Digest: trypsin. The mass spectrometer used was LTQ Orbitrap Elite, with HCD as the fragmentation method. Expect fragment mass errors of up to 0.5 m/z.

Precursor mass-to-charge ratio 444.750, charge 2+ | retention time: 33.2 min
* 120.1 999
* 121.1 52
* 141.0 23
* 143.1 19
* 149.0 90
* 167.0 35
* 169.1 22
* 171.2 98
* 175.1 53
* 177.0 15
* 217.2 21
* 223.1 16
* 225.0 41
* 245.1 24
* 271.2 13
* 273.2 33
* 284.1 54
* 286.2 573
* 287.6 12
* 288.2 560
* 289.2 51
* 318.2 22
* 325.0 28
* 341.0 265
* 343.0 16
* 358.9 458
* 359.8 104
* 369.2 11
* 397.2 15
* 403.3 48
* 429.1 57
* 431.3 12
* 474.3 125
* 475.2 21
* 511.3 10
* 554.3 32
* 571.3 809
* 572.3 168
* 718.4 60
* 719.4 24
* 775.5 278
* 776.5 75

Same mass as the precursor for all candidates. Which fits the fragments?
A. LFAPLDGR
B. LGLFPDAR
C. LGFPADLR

It is C, LGFPADLR.

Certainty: high
Fragment ions: 175.1: y1, 288.2: y2, 403.3: y3, 474.3: y4, 571.3: y5, 286.2: y5++, 718.4: y6, 775.5: y7, 171.2: b2, 318.2: b3, 554.3: y5-NH3, 397.2: b4-H2O, 143.1: a2, 120.1: immonium F, 475.2: y4 isotope, 572.3: y5 isotope, 719.4: y6 isotope, 776.5: y7 isotope